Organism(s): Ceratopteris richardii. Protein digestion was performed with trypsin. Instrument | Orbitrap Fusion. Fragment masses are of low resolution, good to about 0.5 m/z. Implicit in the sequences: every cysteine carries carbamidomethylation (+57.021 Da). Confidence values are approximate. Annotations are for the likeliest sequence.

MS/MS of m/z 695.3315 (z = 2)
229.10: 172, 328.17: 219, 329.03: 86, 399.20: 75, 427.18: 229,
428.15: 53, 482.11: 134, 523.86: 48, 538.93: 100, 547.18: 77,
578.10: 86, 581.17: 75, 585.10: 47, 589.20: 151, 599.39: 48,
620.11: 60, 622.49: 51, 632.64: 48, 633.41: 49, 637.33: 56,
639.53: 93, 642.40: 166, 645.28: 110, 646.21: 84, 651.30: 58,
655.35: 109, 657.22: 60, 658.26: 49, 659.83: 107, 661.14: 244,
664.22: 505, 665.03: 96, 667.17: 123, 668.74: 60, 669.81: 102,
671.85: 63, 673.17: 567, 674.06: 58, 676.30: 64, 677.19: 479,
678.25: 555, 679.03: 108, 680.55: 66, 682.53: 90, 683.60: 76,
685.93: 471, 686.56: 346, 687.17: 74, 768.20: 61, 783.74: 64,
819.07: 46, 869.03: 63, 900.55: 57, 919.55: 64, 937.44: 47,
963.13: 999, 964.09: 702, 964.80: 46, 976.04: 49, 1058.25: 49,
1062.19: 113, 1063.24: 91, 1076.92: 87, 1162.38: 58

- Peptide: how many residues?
  Its length is 13 residues.

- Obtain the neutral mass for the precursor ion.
  The expression (m/z − 1.00728) × 2 evaluates to 1388.648 Da.

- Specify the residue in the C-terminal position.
  Lysine [K].

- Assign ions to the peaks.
  y5	547.18
y9	963.13
y9++	482.11
y10	1062.19
b2	229.10
b3	328.17
b4	427.18
b6	639.53
y6-H2O	676.30
b7-H2O	678.25
a4	399.20
precursor-H2O++	685.93
y9 isotope	964.09
y10 isotope	1063.24

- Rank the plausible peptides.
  {"VEVVPDGM(+15.99)TSDPK": "firm"}